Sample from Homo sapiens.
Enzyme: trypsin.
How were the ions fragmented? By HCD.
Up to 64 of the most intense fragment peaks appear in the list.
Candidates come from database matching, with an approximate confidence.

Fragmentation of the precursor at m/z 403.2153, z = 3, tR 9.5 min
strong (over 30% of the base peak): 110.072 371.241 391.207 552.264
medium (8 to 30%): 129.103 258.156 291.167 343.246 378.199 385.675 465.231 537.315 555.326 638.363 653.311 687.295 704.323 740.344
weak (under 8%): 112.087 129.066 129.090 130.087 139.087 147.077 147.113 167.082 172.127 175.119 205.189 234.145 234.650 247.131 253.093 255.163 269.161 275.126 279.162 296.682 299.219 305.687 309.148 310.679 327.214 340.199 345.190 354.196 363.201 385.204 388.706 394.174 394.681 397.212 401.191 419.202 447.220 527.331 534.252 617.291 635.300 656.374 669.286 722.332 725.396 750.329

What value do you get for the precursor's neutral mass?
First m/z − 1.00728, then × 3: 1206.624 Da.

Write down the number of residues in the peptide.
A total of 12 residues.

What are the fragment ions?
147.113 y1 +K | 234.145 y2 +S | 291.167 y3 +G | 378.199 y4 +S | 465.231 y5 +S | 552.264 y6 +S | 653.311 y7 +T | 740.344 y8 +S | 419.202 y9++ +P | 258.156 b2 +RT | 371.241 b3 +L | 234.650 b4++ +P | 555.326 b5 +S | 656.374 b6 +T | 129.103 y1-H2O | 130.087 y1-NH3 | 447.220 y5-H2O | 534.252 y6-H2O | 635.300 y7-H2O | 722.332 y8-H2O | 537.315 b5-H2O | 269.161 b5-H2O++ | 638.363 b6-H2O | 725.396 b7-H2O | 363.201 b7-H2O++ | 343.246 a3 | 527.331 a5 | 397.212 precursor-H2O+++ | 112.087 Imm-R-NH3

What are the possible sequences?
RTLPSTSSSGSK
Confidence: 99%
Other possibilities: nothing close

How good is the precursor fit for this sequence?
A theoretical m/z of 403.2141 puts the error at +3.0 ppm.

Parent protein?
Nuclear factor 1 C-type (NFIC, P08651), residues 269 to 280.

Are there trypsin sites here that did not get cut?
1 found, after R1.

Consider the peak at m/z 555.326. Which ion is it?
m/z 555.326 is assigned as b5, that is, the first 5 residues (RTLPS), charge 1+.